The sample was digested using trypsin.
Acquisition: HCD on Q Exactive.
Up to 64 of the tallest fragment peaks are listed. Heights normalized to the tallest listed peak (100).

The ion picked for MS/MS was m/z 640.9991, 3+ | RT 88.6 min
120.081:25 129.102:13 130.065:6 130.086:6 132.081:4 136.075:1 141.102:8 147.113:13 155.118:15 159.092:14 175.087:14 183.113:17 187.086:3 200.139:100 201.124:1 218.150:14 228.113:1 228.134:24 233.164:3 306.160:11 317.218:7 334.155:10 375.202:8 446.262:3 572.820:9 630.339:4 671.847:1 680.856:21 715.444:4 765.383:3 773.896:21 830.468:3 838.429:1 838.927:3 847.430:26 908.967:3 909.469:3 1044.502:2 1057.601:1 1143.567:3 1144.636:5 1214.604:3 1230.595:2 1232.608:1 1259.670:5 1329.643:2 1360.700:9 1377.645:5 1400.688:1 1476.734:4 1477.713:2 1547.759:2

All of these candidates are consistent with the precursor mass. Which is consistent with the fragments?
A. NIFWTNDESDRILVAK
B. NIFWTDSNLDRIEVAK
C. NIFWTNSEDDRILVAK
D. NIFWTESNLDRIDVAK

Candidate B. Matched b and y ion counts: 11 for A, 17 for B, 11 for C and 11 for D.

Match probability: 0.99
Peak identities:
* 120.081 = imm F
* 129.102 = y1-H2O
* 130.086 = y1-NH3
* 147.113 = y1
* 159.092 = imm W
* 200.139 = a2
* 201.124 = y2-NH3
* 218.150 = y2
* 228.134 = b2
* 306.160 = int FW-CO
* 317.218 = y3
* 334.155 = int FW
* 375.202 = b3
* 446.262 = y4
* 572.820 = y10²⁺
* 630.339 = y11²⁺
* 671.847 = y12-H2O²⁺
* 680.856 = y12²⁺
* 715.444 = y6
* 765.383 = y13-NH3²⁺
* 773.896 = y13²⁺
* 830.468 = y7
* 838.429 = y14-H2O²⁺
* 847.430 = y14²⁺
* 1057.601 = y9
* 1144.636 = y10
* 1259.670 = y11
* 1360.700 = y12